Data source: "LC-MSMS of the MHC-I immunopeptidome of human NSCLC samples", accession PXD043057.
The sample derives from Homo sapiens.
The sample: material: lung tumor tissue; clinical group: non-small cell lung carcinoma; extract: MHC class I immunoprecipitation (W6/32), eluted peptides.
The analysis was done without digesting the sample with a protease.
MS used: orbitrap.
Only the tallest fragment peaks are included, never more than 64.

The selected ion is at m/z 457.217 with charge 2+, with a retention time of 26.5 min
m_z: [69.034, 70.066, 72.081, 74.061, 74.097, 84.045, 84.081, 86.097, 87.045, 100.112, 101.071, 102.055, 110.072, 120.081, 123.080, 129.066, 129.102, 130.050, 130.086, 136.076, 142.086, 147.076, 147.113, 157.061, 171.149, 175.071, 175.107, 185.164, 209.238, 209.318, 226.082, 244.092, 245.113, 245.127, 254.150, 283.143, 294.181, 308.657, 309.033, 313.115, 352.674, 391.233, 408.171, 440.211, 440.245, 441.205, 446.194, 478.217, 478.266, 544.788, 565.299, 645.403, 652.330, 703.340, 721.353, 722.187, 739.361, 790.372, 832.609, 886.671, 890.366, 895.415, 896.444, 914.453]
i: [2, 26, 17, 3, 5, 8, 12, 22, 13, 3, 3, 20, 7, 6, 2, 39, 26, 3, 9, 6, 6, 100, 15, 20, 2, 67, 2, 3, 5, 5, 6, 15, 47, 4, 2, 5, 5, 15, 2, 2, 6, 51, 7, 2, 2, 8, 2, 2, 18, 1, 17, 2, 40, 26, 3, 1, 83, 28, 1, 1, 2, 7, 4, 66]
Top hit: SSSSSSPFK [confident]
Theoretical neutral mass: 912.4189 Da
Matched intensity: 55%
Cleavages seen: 7 of 8
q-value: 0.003
Protein match: ETS domain-containing transcription factor ERF (ERF, P50548)
Observed mass: 912.419 Da
Order not fixed by the main ion series: none
Peaks accounted for: 147.113 = y_1 | 294.181 = y_2 | 391.233 = y_3 | 478.266 = y_4 | 565.299 = y_5 | 652.330 = y_6 | 739.361 = y_7 | 175.071 = b_2 | 129.102 = y_1-H2O | 130.086 = y_1-NH3 | 721.353 = y_7-H2O | 157.061 = b_2-H2O | 244.092 = b_3-H2O | 147.076 = a_2 | 245.127 = int PF | 70.066 = immonium P | 84.081 = immonium K-NH3 | 120.081 = immonium F